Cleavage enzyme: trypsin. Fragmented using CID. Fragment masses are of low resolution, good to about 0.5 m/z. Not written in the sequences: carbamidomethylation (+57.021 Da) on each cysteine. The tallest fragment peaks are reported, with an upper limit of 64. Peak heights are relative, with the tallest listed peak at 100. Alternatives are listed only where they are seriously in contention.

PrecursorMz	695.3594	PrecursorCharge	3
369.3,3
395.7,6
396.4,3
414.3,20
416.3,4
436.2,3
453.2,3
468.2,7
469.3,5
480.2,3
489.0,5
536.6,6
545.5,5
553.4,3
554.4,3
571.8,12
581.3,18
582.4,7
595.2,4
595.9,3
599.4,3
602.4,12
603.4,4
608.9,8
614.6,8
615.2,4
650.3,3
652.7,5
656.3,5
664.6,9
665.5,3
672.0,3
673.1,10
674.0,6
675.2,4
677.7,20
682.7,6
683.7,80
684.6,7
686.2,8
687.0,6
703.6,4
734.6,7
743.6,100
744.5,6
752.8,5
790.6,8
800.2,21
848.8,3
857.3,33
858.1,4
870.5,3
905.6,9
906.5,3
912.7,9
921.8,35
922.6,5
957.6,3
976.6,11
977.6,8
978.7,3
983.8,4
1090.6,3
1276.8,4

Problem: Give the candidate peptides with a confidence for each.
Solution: ELENITGHTIADSTGEIKR
Confidence in the match: near certain

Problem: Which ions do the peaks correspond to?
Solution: 416.3 -> y3 | 489.0 -> y9^2+ | 571.8 -> y16^3+ | 581.3 -> b5-H2O or b11-H2O^2+ | 599.4 -> b5 | 602.4 -> y5 | 603.4 -> y5 isotope | 664.6 -> y12^2+ | 703.6 -> y6 | 743.6 -> y14^2+ | 790.6 -> y7 | 800.2 -> y15^2+ | 857.3 -> y16^2+ | 905.6 -> y8 | 906.5 -> y8 isotope | 912.7 -> y17-H2O^2+ | 921.8 -> y17^2+ | 976.6 -> y9 | 977.6 -> y9 isotope

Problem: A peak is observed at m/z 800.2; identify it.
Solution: The ion y15^2+ gives the peak at m/z 800.2; it corresponds to the last 15 residues (ITGHTIADSTGEIKR), charge 2+.

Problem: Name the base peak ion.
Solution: The signal at m/z 743.6 corresponds to y14^2+, namely the last 14 residues (TGHTIADSTGEIKR), charge 2+.